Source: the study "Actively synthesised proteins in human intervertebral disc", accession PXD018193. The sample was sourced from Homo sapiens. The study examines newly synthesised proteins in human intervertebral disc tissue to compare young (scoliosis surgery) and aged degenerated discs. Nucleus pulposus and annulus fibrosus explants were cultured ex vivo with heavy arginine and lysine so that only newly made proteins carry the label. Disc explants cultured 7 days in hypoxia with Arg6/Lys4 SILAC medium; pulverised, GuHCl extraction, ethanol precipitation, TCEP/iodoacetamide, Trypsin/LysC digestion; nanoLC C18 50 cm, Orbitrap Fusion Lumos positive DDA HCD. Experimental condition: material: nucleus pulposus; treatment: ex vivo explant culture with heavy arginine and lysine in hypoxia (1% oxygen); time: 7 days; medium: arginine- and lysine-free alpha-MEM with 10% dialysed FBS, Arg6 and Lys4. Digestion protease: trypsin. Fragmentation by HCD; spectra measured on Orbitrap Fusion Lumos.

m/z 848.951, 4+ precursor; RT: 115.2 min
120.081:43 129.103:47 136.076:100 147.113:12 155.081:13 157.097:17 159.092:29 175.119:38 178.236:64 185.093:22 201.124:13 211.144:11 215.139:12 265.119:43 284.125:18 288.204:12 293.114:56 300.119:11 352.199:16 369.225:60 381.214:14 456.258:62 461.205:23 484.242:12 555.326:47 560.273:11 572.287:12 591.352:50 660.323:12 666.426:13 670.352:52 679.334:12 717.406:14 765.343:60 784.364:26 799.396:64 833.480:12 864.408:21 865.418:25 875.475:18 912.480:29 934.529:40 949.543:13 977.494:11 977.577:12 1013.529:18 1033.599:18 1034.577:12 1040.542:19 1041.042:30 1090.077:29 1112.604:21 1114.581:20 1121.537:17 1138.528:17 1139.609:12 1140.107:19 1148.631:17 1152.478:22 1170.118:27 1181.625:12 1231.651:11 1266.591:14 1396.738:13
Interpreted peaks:
129.103	int(GV-CO)
136.076	imm. Y
157.097	int(GV)
175.119	y1
185.093	int(SP)
201.124	int(VT)
215.139	int(TL)
265.119	a2
293.114	b2
352.199	y3-NH3
369.225	y3
381.214	int(VSPP)
456.258	y4
461.205	b4-H2O
555.326	y5
560.273	b5-H2O
670.352	y6
799.396	y7
912.480	y8
1013.529	y9
1040.542	b19²⁺
1041.042	b19²⁺ iso1
1090.077	b20²⁺
1112.604	y21²⁺
1114.581	y10
1139.609	b21²⁺
1140.107	b21²⁺ iso1
1170.118	y22²⁺
1181.625	b22-NH3²⁺
1231.651	b23-H2O²⁺
Shortlist:
1. YEVSVYALKDTLTSRPAQGVVTTLEN[Deamidated]VSPPR at M+1 | 90%
Chemical formula: C150H243N39O50; Calculated monoisotopic mass: 3390.7671 Da; Share of listed intensity explained: 57%; Organism: Homo sapiens; Stretches of unproven order: Y1-E2, V3-K9, T11-G19